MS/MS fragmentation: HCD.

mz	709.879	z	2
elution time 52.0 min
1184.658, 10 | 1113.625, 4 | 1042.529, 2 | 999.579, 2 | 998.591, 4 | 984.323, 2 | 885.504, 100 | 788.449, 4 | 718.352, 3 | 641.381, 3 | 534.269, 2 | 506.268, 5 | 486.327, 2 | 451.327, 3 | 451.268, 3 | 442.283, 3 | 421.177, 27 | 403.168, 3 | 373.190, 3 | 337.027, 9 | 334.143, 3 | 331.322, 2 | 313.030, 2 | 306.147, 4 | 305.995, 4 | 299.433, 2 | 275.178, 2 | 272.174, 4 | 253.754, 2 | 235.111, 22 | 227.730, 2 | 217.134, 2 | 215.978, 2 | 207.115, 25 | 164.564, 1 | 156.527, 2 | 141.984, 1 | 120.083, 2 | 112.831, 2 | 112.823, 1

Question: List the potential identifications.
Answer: SFADIPFQAGLPR, 99%

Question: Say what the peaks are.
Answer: 120.083 F immonium | 207.115 a2 | 235.111 b2 | 272.174 y2 | 306.147 b3 | 334.143 internal-FAD | 373.190 internal-PFQ | 403.168 b4-H2O | 421.177 b4 | 442.283 y4 | 641.381 y6 | 788.449 y7 | 885.504 y8 | 998.591 y9 | 1113.625 y10 | 1184.658 y11

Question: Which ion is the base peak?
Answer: The m/z 885.504 peak is y8, meaning the last 8 residues (PFQAGLPR), charge 1+.